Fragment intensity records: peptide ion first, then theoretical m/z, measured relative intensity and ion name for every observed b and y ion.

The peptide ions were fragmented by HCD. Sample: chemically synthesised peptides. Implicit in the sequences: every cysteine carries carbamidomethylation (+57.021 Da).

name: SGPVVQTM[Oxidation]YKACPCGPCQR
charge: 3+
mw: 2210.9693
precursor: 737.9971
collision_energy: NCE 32
productMz: [175.119,242.114,341.182,437.687,440.250,517.702,560.261,617.282,698.800,772.317,822.841,874.366,886.870,936.405,985.939,1034.396,1105.434,1233.529,1396.592]
height: [100,400,280,100,130,50,120,300,100,120,340,1000,300,490,80,420,550,170,100]
annotation: ["y1","b3","b4","y7++","b5","y8++","y4","y5","y11++","y12++","y13++","y7","y14++","y15++","y16++","y8","y9","y10","y11"]

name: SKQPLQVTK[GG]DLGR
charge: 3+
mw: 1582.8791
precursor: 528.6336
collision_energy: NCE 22
productMz: [175.119,216.134,232.140,277.668,341.698,344.193,345.224,351.698,391.232,402.222,441.246,441.756,451.756,460.251,515.786,554.330,562.825,620.338,620.854,676.880,682.388,684.883,702.389,781.457,803.437,902.505]
height: [50,410,90,30,110,260,90,50,80,250,30,70,150,200,90,150,110,100,1000,290,200,560,160,120,290,200]
annotation: ["y1","b2","y2","b5++","b6++","b3","y3","y5++","b7++","y6++","b4","b8++","y7++","y4","y8++","b5","b9++","b10++","y10++","b11++","b6","y11++","y5","b7","y6","y7"]

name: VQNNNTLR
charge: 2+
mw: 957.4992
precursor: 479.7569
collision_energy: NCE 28
productMz: [175.119,228.134,288.203,430.223,503.294,617.337,731.379,859.438]
height: [100,270,30,150,90,100,1000,90]
annotation: ["y1","b2","y2","y7++","y4","y5","y6","y7"]

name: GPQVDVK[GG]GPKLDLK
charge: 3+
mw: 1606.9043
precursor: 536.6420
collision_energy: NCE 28
productMz: [147.113,155.081,260.197,283.140,375.224,382.208,385.742,419.725,488.308,497.235,506.811,556.345,596.304,613.859,663.393,674.865,713.456,727.422,731.407,770.477,838.442,1012.615,1226.710]
height: [160,220,890,200,40,90,40,20,20,60,90,160,30,670,1000,540,40,520,30,180,60,30,40]
annotation: ["y1","b2","y2","b3","y3","b4","y7++","b7++","y4","b5","y8++","y9++","b6","y10++","y11++","b12++","y6","y12++","b13++","y7","b7","y8","y10"]

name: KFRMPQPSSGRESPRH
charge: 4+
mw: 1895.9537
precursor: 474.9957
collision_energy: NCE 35
productMz: [156.077,282.160,330.686,370.520,394.715,409.231,432.272,463.234,496.263,506.750,529.268,541.271,555.276,563.312,581.302,590.294,619.305,625.305,667.832,733.352,788.424]
height: [230,10,100,80,80,20,30,60,30,130,20,90,1000,20,20,640,30,30,40,20,30]
annotation: ["y1","b4++","b5++","y10+++","b6++","y3","b3","y8++","y4","y9++","b14+++","y14+++","y10++","b4","b15+++","y15+++","y11++","y5","y12++","y13++","b6"]

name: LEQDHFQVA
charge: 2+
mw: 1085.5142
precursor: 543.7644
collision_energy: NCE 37
productMz: [189.123,243.134,312.143,317.182,371.193,385.677,449.706,486.219,601.309,623.278,716.336,770.347,844.395,898.405,973.437]
height: [560,920,70,30,80,80,100,80,110,670,50,950,120,1000,130]
annotation: ["y2","b2","b5++","y3","b3","b6++","b7++","b4","y5","b5","y6","b6","y7","b7","y8"]

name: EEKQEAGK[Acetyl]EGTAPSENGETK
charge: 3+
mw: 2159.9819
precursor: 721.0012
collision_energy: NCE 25
productMz: [248.160,259.092,431.201,466.720,471.730,515.246,536.251,545.754,548.267,564.762,610.276,615.286,644.289,650.804,695.328,715.326,764.342,861.395,932.432,942.453,951.956,1033.480,1071.495,1090.501,1219.544,1300.602]
height: [20,20,360,90,40,10,70,10,20,40,40,70,10,150,10,330,50,1000,200,20,40,60,20,140,50,70]
annotation: ["y2","b2","y8++","y9++","b8++","b4","b9++","y11++","y5","b10++","y12++","b11++","b5","b12++","y13++","b6","y7","y8","y9","b8","y18++","y10","b9","y11","y12","b12"]